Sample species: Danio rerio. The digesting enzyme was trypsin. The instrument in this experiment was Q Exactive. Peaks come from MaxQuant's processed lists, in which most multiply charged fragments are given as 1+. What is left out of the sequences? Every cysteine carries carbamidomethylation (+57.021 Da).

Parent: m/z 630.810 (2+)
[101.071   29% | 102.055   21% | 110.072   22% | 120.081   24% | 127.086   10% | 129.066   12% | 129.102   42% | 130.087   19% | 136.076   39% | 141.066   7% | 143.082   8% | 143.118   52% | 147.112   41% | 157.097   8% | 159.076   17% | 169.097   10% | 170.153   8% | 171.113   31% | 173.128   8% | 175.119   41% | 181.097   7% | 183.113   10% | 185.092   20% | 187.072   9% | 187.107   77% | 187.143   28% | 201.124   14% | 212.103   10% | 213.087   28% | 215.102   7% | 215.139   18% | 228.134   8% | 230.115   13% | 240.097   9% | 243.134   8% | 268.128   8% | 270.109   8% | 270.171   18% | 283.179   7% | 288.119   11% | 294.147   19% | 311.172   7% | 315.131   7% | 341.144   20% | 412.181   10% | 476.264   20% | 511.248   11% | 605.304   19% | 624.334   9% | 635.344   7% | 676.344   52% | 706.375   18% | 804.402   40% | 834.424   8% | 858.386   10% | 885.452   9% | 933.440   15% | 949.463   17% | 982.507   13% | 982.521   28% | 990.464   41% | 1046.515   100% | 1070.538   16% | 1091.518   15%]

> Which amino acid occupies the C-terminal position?
K = lysine.

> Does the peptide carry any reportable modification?
Yes, oxidation on M10.

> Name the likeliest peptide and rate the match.
DVPDQAVLEM[Oxidation]K
Confidence: 99%

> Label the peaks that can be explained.
147.11 (y1); 294.15 (y2); 635.34 (y5); 706.38 (y6); 834.42 (y7); 949.46 (y8); 1046.52 (y9); 215.10 (b2); 129.10 (y1-H2O); 130.09 (y1-NH3); 982.52 (y9-CH4SO); 187.11 (a2); 315.13 (DQA internal); 341.14 (PDQ internal); 412.18 (PDQA internal); 511.25 (PDQAV internal); 624.33 (PDQAVL internal); 101.07 (Imm-Q); 102.06 (Imm-E)

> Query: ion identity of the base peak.
The ion y9 gives the peak at m/z 1046.515; it corresponds to the last 9 residues (PDQAVLEMK), charge 1+.